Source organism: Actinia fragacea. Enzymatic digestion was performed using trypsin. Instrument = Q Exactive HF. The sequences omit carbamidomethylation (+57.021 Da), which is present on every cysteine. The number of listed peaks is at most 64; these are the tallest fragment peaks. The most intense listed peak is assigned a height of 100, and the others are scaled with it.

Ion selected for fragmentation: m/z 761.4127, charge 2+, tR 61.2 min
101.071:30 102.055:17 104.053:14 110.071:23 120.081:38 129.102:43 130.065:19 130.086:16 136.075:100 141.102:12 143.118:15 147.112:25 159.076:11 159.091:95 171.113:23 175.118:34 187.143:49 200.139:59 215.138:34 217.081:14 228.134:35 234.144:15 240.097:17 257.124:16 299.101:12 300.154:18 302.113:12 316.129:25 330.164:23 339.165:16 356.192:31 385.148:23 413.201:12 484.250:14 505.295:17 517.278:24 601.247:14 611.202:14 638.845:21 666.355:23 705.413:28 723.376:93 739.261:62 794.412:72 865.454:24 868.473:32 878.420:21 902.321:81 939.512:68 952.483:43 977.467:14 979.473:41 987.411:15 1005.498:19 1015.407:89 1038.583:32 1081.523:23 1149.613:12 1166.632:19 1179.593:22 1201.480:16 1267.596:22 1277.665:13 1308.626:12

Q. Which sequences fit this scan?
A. NIQQVAYSISALSK - 90%

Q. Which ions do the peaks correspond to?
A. imm. Q (101.071) | y1-H2O+ (129.102) | y1-NH3+ (130.086) | imm. Y (136.075) | y1+ (147.112) | a2+ (200.139) | b2+ (228.134) | y2+ (234.144) | b3-NH3+ (339.165) | b3+ (356.192) | b4+ (484.250) | y5+ (505.295) | y12-H2O++ (638.845) | y7+ (705.413) | y8+ (868.473) | y9+ (939.512) | y10+ (1038.583) | y11-NH3+ (1149.613) | y11+ (1166.632) | y12-NH3+ (1277.665)
Probable second peptide in the scan: HNDDEQYIWESAAGGSFTVR/3 at m/z 761.34, with y1+ (175.118) | b5+ (611.202) | y6+ (666.355) | y7+ (723.376) | b6+ (739.261) | y8+ (794.412) | y9+ (865.454) | b7+ (902.321) | y10+ (952.483) | b8+ (1015.407) | y11+ (1081.523) | b9+ (1201.480) | y12+ (1267.596)